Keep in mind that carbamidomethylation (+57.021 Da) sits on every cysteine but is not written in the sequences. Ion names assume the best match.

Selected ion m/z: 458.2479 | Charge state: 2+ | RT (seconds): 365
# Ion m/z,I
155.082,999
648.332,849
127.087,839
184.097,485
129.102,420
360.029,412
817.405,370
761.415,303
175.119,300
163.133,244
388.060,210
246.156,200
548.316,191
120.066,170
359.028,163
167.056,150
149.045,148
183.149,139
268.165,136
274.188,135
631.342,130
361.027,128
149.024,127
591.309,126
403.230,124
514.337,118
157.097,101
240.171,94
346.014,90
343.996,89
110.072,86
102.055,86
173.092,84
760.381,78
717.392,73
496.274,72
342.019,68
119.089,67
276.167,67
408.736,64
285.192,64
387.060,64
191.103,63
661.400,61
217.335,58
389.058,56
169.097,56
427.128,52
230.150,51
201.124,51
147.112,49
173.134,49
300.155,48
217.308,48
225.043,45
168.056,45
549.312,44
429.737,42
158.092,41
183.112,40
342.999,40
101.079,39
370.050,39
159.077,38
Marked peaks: 175.119 y1 +R; 276.167 y2 +T; 591.309 y4 +SK(+100.02); 648.332 y5 +G; 761.415 y6 +I; 429.737 y7++ +P; 155.082 b2 +GP; 268.165 b3 +I; 158.092 y1-NH3; 127.087 a2; 240.171 a3
Candidate peptides:
* GPIGSK(+100.02)TR | confident
Modified residues: succinylation on K6
Molecular formula: C38H66N12O14
Share of listed intensity explained: 38%
Cleavages seen: 6 of 7
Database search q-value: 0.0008
Order taken from the database: S5-K6

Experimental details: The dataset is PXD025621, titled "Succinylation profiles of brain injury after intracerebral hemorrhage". Sample source (organism): Mus musculus. The study asks how lysine succinylation of brain proteins changes after intracerebral hemorrhage in mice. Hemorrhage was induced by collagenase injection into the left striatum, with saline-injected sham controls. Brain tissue was taken 3 days later for label-free quantitative succinylproteomics, with three biological replicates per group. Experimental condition: strain: C57BL/6; material: brain tissue; treatment: sham (saline injection); time: 3 days after surgery; extract: succinyllysine-enriched peptides. Proteolysis: trypsin. The fragmentation method was HCD, and the measurements were made on Q Exactive HF.